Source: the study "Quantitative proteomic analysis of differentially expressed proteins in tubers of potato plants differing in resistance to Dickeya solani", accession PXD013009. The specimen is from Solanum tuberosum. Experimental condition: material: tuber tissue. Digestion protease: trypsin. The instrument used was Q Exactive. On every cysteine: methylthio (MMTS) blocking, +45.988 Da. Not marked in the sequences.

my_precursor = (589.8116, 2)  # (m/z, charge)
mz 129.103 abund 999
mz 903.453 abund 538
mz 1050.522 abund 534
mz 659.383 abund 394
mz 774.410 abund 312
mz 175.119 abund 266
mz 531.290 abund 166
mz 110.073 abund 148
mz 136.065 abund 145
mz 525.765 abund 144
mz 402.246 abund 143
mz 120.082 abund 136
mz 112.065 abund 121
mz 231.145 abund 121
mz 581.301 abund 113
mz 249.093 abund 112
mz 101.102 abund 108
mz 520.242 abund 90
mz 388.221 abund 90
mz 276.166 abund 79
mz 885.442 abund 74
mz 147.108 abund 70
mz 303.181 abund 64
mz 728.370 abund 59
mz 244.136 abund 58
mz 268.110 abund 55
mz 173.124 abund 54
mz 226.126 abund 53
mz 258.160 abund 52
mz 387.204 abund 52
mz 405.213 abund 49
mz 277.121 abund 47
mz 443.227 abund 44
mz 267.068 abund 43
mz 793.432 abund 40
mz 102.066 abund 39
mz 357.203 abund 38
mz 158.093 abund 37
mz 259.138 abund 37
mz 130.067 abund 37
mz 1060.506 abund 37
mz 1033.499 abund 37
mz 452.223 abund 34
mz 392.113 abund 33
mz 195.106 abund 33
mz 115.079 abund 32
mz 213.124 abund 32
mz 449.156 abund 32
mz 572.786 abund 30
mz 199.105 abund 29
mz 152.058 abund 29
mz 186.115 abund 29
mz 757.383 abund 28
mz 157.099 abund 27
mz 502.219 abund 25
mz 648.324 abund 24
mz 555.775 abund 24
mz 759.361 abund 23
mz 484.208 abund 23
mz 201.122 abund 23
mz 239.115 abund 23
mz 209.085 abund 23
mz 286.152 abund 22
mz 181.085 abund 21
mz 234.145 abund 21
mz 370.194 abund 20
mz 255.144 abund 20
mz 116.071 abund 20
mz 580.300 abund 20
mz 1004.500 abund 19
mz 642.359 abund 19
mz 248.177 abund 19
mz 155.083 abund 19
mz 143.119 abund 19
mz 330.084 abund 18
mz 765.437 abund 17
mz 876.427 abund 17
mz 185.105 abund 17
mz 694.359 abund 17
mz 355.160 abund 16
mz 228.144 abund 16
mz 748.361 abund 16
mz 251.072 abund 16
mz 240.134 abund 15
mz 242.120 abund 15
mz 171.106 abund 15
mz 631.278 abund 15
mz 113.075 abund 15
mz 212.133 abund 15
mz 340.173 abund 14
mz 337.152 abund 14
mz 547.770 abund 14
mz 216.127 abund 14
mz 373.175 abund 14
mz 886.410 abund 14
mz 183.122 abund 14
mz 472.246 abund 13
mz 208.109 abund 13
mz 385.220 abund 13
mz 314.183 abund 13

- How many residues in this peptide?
  Residue count: 9.

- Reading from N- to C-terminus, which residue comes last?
  R, that is, arginine.

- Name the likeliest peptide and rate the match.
  KFEDKEVQR
Confidence: 99%
Could also be: none

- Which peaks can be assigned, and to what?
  {"120.08": "immonium F", "158.09": "y(1)-NH3", "175.12": "y(1)", "248.18": "a(2)", "258.16": "b(2)-H2O", "277.12": "FE internal", "286.15": "y(2)-NH3", "303.18": "y(2)", "355.16": "EDK-H2O internal", "373.18": "EDK internal", "385.22": "y(3)-NH3", "387.20": "b(3)-H2O", "402.25": "y(3)", "405.21": "b(3)", "443.23": "y(7)-H2O 2+", "502.22": "EDKE internal", "520.24": "b(4)", "525.77": "y(8) 2+", "531.29": "y(4)", "581.30": "precursor-NH3 2+", "642.36": "y(5)-NH3", "659.38": "y(5)", "757.38": "y(6)-NH3", "759.36": "b(6)-H2O", "774.41": "y(6)", "885.44": "y(7)-H2O", "903.45": "y(7)", "1004.50": "b(8)", "1033.50": "y(8)-NH3", "1050.52": "y(8)"}

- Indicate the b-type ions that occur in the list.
  b3, b4 and b8.